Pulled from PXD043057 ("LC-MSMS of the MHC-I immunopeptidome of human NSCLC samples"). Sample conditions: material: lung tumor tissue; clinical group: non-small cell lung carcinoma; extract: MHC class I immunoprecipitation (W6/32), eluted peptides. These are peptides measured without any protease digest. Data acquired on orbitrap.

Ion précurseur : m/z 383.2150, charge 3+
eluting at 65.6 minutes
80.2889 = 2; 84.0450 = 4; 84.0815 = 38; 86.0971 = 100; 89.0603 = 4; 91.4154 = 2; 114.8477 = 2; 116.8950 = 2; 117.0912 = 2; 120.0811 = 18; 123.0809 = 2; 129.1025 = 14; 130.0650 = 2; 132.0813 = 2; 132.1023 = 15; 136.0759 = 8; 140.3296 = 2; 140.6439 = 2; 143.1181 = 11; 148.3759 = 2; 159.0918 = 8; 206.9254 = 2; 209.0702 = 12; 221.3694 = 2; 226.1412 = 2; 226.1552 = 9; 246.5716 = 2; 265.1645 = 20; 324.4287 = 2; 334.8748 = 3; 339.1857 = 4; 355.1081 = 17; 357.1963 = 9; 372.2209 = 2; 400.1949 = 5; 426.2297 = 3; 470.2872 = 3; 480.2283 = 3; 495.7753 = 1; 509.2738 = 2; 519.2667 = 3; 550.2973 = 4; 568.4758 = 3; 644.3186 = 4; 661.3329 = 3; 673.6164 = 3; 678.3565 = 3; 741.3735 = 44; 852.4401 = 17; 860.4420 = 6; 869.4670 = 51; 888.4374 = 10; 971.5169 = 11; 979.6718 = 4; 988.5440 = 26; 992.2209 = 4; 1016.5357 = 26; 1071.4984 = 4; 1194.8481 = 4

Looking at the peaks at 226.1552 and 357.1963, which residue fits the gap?
The spacing comes out at 131.0411. That corresponds to methionine (M), residue mass 131.0405.

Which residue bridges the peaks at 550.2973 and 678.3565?
For a gap of 128.0592, the match is glutamine (Q), with residue mass 128.0586.

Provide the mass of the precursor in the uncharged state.
1146.623 Da, found by subtracting 1.00728 from the m/z and multiplying the difference by 3.

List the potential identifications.
* KPMLQRDFI	0.99

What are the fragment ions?
84.0450: imm Q-NH3
84.0815: imm K-NH3
86.0971: imm L/I
120.0811: imm F
132.1023: y1
226.1552: b2
339.1857: b3-H2O
357.1963: b3
400.1949: internal-QRD
426.2297: b7-H2O^2+
550.2973: y4
661.3329: y5-NH3
678.3565: y5
741.3735: internal-PMLQRD
852.4401: b7-NH3
869.4670: b7
988.5440: a8
1016.5357: b8

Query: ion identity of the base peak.
The ion imm L/I gives the peak at m/z 86.0971; it corresponds to the immonium ion of leucine or isoleucine.

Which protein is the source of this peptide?
F-box/WD repeat-containing protein 1A (BTRC, Q9Y297), residues 173 to 181; it is shared, with other genes numbering 1.

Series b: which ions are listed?
b2, b3, b7 and b8.